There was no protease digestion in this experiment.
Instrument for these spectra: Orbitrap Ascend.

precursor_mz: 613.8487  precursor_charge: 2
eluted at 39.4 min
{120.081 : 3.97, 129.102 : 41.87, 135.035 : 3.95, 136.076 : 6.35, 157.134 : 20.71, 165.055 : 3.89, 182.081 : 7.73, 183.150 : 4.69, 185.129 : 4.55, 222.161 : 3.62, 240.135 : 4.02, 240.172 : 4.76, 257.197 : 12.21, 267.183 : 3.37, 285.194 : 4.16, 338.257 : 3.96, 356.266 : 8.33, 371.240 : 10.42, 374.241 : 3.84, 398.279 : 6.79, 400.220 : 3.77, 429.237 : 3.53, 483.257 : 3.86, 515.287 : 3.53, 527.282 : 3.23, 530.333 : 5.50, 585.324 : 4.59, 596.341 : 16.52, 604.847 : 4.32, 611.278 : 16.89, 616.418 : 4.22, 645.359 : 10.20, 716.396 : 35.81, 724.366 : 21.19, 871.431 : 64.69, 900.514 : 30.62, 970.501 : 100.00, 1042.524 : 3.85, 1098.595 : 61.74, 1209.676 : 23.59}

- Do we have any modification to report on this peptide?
  No, there is none to report.

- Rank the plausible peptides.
  1) KKVFLGRDTY (prob. 99%)

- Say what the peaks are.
    120.081 imm F
  136.076 imm Y
  182.081 y1
  240.172 b2-NH3
  257.197 b2
  338.257 b3-H2O
  356.266 b3
  604.847 p-H2O++
  611.278 y5
  616.418 b5
  724.366 y6
  871.431 y7
  970.501 y8
  1098.595 y9

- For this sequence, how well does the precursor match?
  Calculated m/z 613.8482 implies an error of +0.8 ppm.